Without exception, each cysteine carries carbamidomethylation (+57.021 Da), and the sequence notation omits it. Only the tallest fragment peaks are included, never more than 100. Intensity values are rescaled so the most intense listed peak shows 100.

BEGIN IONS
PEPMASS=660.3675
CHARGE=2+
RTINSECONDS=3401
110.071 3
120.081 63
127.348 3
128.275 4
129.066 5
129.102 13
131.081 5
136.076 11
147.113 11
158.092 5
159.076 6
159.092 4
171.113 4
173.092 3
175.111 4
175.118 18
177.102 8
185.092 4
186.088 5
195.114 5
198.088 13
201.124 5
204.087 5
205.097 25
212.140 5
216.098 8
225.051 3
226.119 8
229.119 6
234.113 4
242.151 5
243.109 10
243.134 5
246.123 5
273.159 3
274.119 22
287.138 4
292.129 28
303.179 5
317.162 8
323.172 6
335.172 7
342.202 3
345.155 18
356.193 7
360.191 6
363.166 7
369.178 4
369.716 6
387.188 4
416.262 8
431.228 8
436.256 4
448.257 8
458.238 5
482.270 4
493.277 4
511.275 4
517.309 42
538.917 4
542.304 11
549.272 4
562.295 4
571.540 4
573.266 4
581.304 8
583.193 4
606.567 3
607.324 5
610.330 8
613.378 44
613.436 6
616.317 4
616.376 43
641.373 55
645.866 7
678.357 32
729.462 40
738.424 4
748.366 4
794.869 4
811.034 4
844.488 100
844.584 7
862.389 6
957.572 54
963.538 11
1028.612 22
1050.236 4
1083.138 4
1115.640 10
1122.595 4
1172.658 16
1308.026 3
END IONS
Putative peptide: FGSALDLVTLQR (confidence 0.99)
Mods: none
Elemental formula: C59H98N16O18
Calculated mass: 1318.7245 Da
Mass error: -3.1 ppm
Share of listed intensity explained: 57%
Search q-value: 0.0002
Residues the ladder does not order: none
Fragment assignments: y7 = 844.49; imm(F) = 120.08; y8 = 957.57; y5 = 616.38; y4 = 517.31; y6 = 729.46; b3 = 292.13; b2 = 205.10; y9 = 1028.61; b3-H2O = 274.12; y1 = 175.12; b4-H2O = 345.16; y11 = 1172.66; int(GSA-H2O) = 198.09; y10 = 1115.64; a2 = 177.10; int(GSA) = 216.10; y3 = 416.26; b4 = 363.17; a4 = 335.17; int(SA) = 159.08; int(LD) = 229.12; int(LQ) = 242.15; b5-H2O = 458.24; y1-NH3 = 158.09; int(VT) = 201.12; y2 = 303.18; int(SA-CO) = 131.08; b6-H2O = 573.27; int(SALD) = 387.19; int(LDL) = 342.20

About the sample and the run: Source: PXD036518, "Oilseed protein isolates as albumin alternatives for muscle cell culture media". Recorded for this sample: organism: Brassica napus; material: rapeseed protein isolate; extract: alkaline extraction, acid precipitation, soluble at pH 7.2, ultrafiltration 3 kDa. The protein sample was treated with trypsin for digestion. Acquired on Orbitrap Exploris 480 with HCD.